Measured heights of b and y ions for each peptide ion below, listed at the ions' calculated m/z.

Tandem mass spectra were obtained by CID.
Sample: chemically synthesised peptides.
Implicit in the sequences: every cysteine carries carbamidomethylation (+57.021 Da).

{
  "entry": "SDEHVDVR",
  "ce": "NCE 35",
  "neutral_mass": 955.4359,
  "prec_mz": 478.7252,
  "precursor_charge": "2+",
  "mz_array": [175.119,274.187,313.174,377.696,389.214,435.209,469.168,488.283,568.236,625.342,683.263,754.384,782.332],
  "intensity_array": [16,95,5,15,4,2,23,5,4,4,100,2,28],
  "ion": ["y1","y2","y5(2+)","y6(2+)","y3","y7(2+)","b4","y4","b5","y5","b6","y6","b7"]
}

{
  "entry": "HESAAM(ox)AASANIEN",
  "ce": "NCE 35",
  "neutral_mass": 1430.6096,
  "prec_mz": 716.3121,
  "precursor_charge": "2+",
  "mz_array": [262.103,267.109,357.647,375.187,393.166,425.178,436.682,472.201,489.230,496.215,529.222,560.267,585.764,643.250,647.299,650.285,785.325,789.374,872.357,936.409,943.394,1007.446,1057.437,1078.483,1170.521,1299.563],
  "intensity_array": [12,1,7,8,2,4,2,3,18,8,8,16,83,22,56,83,100,15,33,6,44,6,28,2,72,9],
  "ion": ["y2","b2","b7(2+)","y3","b8(2+)","b4","b9(2+)","b10(2+)","y4","b5","b11(2+)","y5","b12(2+)","b6","y6","b13(2+)","b8","y8","b9","y9","b10","y10","b11","y11","b12","b13"]
}

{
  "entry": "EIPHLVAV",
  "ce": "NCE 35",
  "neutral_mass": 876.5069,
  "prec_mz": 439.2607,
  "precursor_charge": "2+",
  "mz_array": [189.123,243.134,288.192,318.197,340.187,345.203,380.721,401.276,590.330,635.388,689.398,760.435],
  "intensity_array": [100,21,4,30,4,4,21,4,2,82,51,47],
  "ion": ["y2","b2","y3","y6(2+)","b3","b6(2+)","b7(2+)","y4","b5","y6","b6","b7"]
}

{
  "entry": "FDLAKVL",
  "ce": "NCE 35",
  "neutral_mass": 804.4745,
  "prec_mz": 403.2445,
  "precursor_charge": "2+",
  "mz_array": [132.102,231.170,263.103,272.197,337.697,359.265,376.187,430.302,447.224,543.386,575.319,658.413,674.387],
  "intensity_array": [7,5,63,4,2,10,14,34,5,100,4,13,19],
  "ion": ["y1","y2","b2","y5(2+)","b6(2+)","y3","b3","y4","b4","y5","b5","y6","b6"]
}

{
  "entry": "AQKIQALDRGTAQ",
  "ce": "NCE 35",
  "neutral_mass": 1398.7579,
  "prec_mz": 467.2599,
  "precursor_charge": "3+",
  "mz_array": [147.076,200.103,218.114,285.174,320.692,376.183,377.235,380.701,416.220,434.748,441.282,512.799,532.284,536.791,541.309,569.341,591.833,600.838,627.352,640.378,647.311,664.868,760.395,831.432],
  "intensity_array": [8,5,4,1,5,2,9,4,3,6,4,4,2,2,3,4,32,49,100,6,19,7,4,3],
  "ion": ["y1","b2","y2","b5(2+)","b6(2+)","y4","b7(2+)","y7(2+)","y8(2+)","b8(2+)","b4","b9(2+)","y5","y10(2+)","b10(2+)","b5","b11(2+)","y11(2+)","b12(2+)","b6","y6","y12(2+)","y7","y8"]
}

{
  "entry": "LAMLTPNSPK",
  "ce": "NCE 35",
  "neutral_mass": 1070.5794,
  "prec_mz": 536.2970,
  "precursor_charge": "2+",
  "mz_array": [185.128,244.166,271.650,316.169,331.198,378.716,429.253,444.236,445.241,479.755,530.301,542.293,643.341,741.396,756.425,828.428,887.466,958.503],
  "intensity_array": [18,7,18,31,6,1,35,75,13,3,7,32,100,2,59,7,70,7],
  "ion": ["b2","y2","y5(2+)","b3","y3","y7(2+)","b4","y8(2+)","y4","y9(2+)","b5","y5","y6","b7","y7","b8","y8","y9"]
}

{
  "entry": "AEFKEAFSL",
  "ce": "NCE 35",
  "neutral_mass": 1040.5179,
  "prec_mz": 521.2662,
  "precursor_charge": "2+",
  "mz_array": [201.087,219.134,303.150,348.155,366.202,412.203,421.226,437.239,455.719,476.250,485.748,566.282,605.293,676.330,694.377,823.398,841.445,910.430],
  "intensity_array": [33,37,2,11,20,4,8,3,17,7,3,6,5,38,19,84,100,44],
  "ion": ["b2","y2","b5(2+)","b3","y3","b7(2+)","y7(2+)","y4","b8(2+)","b4","y8(2+)","y5","b5","b6","y6","b7","y7","b8"]
}

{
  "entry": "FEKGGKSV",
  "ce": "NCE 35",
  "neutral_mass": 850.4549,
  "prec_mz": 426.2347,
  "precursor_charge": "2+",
  "mz_array": [205.118,231.621,260.132,277.118,288.179,324.179,333.213,352.701,367.695,390.235,405.213,447.256,462.235,519.256,575.351,647.351,704.394,734.383],
  "intensity_array": [25,3,1,39,23,14,9,7,55,4,5,45,4,6,100,61,10,3],
  "ion": ["y2","b4(2+)","b5(2+)","b2","y6(2+)","b6(2+)","y3","y7(2+)","b7(2+)","y4","b3","y5","b4","b5","y6","b6","y7","b7"]
}

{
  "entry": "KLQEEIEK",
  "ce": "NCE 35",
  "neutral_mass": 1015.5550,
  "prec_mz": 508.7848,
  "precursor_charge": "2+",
  "mz_array": [147.113,242.186,276.155,370.245,371.211,389.239,444.737,499.287,518.282,628.330,647.325,741.414,775.383,870.457,888.467],
  "intensity_array": [4,10,13,6,2,17,4,19,12,13,29,33,69,44,100],
  "ion": ["y1","b2","y2","b3","b6(2+)","y3","y7(2+)","b4","y4","b5","y5","b6","y6","b7","y7"]
}

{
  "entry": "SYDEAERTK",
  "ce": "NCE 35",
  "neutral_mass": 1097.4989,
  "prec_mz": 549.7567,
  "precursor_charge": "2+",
  "mz_array": [248.160,251.103,302.674,366.130,367.196,404.262,424.709,426.180,476.704,495.172,506.241,533.304,566.209,604.341,695.252,733.384,848.411,851.353,952.401],
  "intensity_array": [3,21,5,31,16,40,74,5,17,22,40,60,3,53,10,55,100,16,19],
  "ion": ["y2","b2","y5(2+)","b3","y6(2+)","y3","y7(2+)","b7(2+)","b8(2+)","b4","y8(2+)","y4","b5","y5","b6","y6","y7","b7","b8"]
}

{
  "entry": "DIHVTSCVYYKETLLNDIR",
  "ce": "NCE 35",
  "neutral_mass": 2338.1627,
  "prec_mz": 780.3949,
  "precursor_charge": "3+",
  "mz_array": [288.203,366.177,403.230,407.182,456.716,465.246,487.269,517.273,538.247,551.317,566.293,619.779,630.357,632.848,653.325,683.827,714.380,743.441,748.348,763.914,798.872,813.356,844.489,855.414,887.446,912.424,937.969,968.977,973.531,987.504,1026.491,1056.033,1075.488,1083.033,1101.626,1238.551,1264.690,1366.646,1427.753,1686.852],
  "intensity_array": [43,29,2,1,2,14,1,8,3,7,6,2,17,5,3,3,7,16,20,6,6,3,23,9,15,24,100,9,20,83,59,15,14,1,7,11,4,2,1,1],
  "ion": ["y2","b3","y3","b7(2+)","b8(2+)","b4","y8(2+)","y4","b9(2+)","y9(2+)","b5","b10(2+)","y5","y10(2+)","b6","b11(2+)","y11(2+)","y6","b12(2+)","y12(2+)","b13(2+)","b7","y7","b14(2+)","y14(2+)","b8","y15(2+)","b16(2+)","y8","y16(2+)","b17(2+)","y17(2+)","b9","b18(2+)","y9","b10","y10","b11","y11","y13"]
}

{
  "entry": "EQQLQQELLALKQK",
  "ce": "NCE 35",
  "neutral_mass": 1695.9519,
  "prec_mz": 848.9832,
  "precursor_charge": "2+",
  "mz_array": [258.108,275.171,386.167,403.266,499.251,516.350,587.388,627.310,656.403,700.472,711.901,720.433,755.368,775.930,784.462,813.556,884.411,942.598,997.495,1070.657,1110.579,1181.616,1198.715,1294.700,1311.799,1422.795,1439.858,1550.854],
  "intensity_array": [15,15,15,54,15,54,92,15,15,54,62,100,8,54,100,69,15,54,23,69,31,69,77,46,38,15,15,8],
  "ion": ["b2","y2","b3","y3","b4","y4","y5","b5","y11(2+)","y6","b12(2+)","y12(2+)","b6","b13(2+)","y13(2+)","y7","b7","y8","b8","y9","b9","b10","y10","b11","y11","b12","y12","b13"]
}

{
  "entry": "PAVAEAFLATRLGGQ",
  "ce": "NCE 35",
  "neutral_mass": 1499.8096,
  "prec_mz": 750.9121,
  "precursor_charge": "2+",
  "mz_array": [261.119,268.166,339.203,374.203,468.245,530.305,539.282,564.314,581.814,617.333,620.856,631.352,649.367,677.878,686.351,702.389,799.435,815.473,870.472,962.542,971.520,1033.579,1127.621,1162.621,1233.659,1240.705,1297.726,1332.727,1354.748],
  "intensity_array": [11,7,8,38,15,47,25,55,2,1,19,75,39,17,40,96,48,49,44,54,23,29,100,15,15,52,24,5,16],
  "ion": ["y3","b3","b4","y4","b5","y5","b6","b11(2+)","y11(2+)","y12(2+)","b12(2+)","y6","b13(2+)","b14(2+)","b7","y7","b8","y8","b9","y9","b10","y10","b11","y11","y12","b12","b13","y13","b14"]
}